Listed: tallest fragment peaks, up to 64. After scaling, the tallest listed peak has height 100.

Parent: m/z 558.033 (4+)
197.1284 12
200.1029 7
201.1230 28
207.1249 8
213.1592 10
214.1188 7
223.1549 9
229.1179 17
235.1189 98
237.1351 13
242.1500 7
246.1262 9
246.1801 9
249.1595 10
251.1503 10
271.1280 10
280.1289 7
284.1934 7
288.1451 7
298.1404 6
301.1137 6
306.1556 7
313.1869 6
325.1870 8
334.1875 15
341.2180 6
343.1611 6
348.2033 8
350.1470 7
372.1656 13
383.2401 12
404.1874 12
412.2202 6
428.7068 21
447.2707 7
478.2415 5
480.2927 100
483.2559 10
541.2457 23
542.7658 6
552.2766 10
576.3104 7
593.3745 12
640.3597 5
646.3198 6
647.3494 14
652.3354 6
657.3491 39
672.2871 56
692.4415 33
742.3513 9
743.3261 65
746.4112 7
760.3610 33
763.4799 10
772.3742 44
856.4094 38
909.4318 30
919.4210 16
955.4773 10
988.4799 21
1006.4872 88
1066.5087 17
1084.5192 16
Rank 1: APHIVEVGENVEVLAMHNDR 99%
Modified residues: none | Chemical formula: C95H153N29O31S | Monoisotopic mass: 2228.1008 Da | Explained intensity: 32% | Bonds covered: 10 of 19 | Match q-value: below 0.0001 | From protein: Pyridoxal 5'-phosphate synthase subunit PdxT (pdxT, A0A0B6APK0) | Protein's organism: Priestia megaterium | Measured neutral mass: 2228.103 Da | Order not shown by the fragments: A1-H3, I4-E6, G8-V11, N18-R20
Marked peaks: 271.1280 -> y4²⁺, 288.1451 -> b3-H2O, 301.1137 -> internal GEN, 306.1556 -> b3, 343.1611 -> internal ENV, 348.2033 -> internal PHI, 372.1656 -> y6²⁺, 404.1874 -> y3, 428.7068 -> y7²⁺, 447.2707 -> internal PHIV, 478.2415 -> y8²⁺, 541.2457 -> y4, 542.7658 -> y9²⁺, 576.3104 -> internal PHIVE, 647.3494 -> b6, 672.2871 -> y5, 742.3513 -> y13²⁺, 743.3261 -> y6, 746.4112 -> b7, 856.4094 -> y7, 955.4773 -> y8, 1066.5087 -> y9-H2O, 1084.5192 -> y9
Further peaks fit a co-eluting peptide: SPVQAYNFAVIPHVK (3+, m/z 557.31): 246.1801 -> y2, 383.2401 -> y3, 412.2202 -> b4, 480.2927 -> y4, 483.2559 -> b5, 593.3745 -> y5, 646.3198 -> b6, 692.4415 -> y6, 760.3610 -> b7, 763.4799 -> y7

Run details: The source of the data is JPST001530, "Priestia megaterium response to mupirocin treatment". Sample species: Priestia megaterium NBRC 15308 = ATCC 14581. Sample conditions: strain: NBRC 15308 (ATCC 14581). Proteolytic enzyme: trypsin. What were the spectra measured on? Q Exactive.